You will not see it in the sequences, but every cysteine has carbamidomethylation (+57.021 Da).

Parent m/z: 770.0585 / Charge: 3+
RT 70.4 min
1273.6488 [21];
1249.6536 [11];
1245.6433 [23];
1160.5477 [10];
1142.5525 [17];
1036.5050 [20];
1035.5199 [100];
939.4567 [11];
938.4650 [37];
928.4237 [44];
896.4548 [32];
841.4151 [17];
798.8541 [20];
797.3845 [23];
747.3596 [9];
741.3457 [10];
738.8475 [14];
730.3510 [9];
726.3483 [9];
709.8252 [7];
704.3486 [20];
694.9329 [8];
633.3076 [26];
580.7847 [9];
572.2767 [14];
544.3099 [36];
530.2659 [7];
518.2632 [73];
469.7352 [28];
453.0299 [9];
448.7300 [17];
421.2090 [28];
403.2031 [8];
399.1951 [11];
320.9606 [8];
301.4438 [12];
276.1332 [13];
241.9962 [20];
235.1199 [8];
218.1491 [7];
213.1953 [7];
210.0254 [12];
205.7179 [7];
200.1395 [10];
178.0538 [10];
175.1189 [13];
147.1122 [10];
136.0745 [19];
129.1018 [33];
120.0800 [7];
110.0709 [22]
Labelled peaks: 175.1189 (y1) | 633.3076 (y5) | 704.3486 (y6) | 841.4151 (y7) | 421.2090 (y7^2) | 938.4650 (y8) | 469.7352 (y8^2) | 1035.5199 (y9) | 518.2632 (y9^2) | 1249.6536 (y11) | 572.2767 (b5) | 797.3845 (b7) | 399.1951 (b7^2) | 896.4548 (b8) | 448.7300 (b8^2) | 530.2659 (b9^2) | 1160.5477 (b10) | 580.7847 (b10^2) | 1273.6488 (b11) | 1142.5525 (b10-H2O) | 235.1199 (int. PH) | 110.0709 (immonium H) | 136.0745 (immonium Y)
Peptide matches:
* GQTREPQVYTLPPHAEELSR, 99%
Mass error: -3.1 ppm
Bond coverage: 11 of 19
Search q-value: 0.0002
Order not shown by the fragments: G1-E5, P6-Q7, E16-S19

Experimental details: The sample derives from Sus scrofa domesticus. Enzyme used for proteolysis: trypsin. Fragmentation: HCD; instrument: Q Exactive HF.